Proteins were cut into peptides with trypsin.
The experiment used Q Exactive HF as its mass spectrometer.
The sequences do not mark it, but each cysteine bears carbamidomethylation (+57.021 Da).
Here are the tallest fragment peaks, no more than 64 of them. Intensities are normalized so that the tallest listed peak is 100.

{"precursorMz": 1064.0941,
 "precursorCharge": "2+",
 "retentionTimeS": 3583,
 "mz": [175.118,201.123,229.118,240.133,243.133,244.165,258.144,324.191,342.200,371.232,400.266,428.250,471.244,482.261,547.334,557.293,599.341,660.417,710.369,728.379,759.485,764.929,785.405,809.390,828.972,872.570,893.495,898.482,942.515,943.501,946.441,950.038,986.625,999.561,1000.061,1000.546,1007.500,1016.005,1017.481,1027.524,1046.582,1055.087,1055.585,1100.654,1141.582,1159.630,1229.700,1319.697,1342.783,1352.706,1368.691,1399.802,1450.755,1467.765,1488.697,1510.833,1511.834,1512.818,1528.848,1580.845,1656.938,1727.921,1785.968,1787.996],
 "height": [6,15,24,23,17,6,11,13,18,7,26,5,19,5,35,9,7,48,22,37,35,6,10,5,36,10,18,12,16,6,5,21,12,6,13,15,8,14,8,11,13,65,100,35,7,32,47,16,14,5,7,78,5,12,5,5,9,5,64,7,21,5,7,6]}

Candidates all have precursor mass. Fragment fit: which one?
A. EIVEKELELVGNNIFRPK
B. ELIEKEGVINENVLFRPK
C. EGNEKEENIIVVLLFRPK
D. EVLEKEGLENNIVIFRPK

D, namely EVLEKEGLENNIVIFRPK.

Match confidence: near certain
Fragment annotation: a2 (201.123); b2 (229.118); internal EK-H2O (240.133); internal LE (243.133); y2 (244.165); internal EK (258.144); b3-H2O (324.191); b3 (342.200); y3 (400.266); internal KEGL (428.250); b4 (471.244); y4 (547.334); b5 (599.341); y5 (660.417); b6-H2O (710.369); b6 (728.379); y6 (759.485); y13 2+ (764.929); b7 (785.405); y14 2+ (828.972); y7 (872.570); y15 2+ (893.495); b8 (898.482); b16 2+ (942.515); y16 2+ (950.038); y8 (986.625); y17 2+ (999.561); b9 (1027.524); parent-H2O 2+ (1055.087); parent-NH3 2+ (1055.585); y9 (1100.654); b10 (1141.582); y10 (1229.700); y11 (1342.783); b12 (1368.691); y12 (1399.802); b13-NH3 (1450.755); b13 (1467.765); y13-H2O (1510.833); y13-NH3 (1511.834); y13 (1528.848); b14 (1580.845); y14 (1656.938); b15 (1727.921); y15 (1785.968)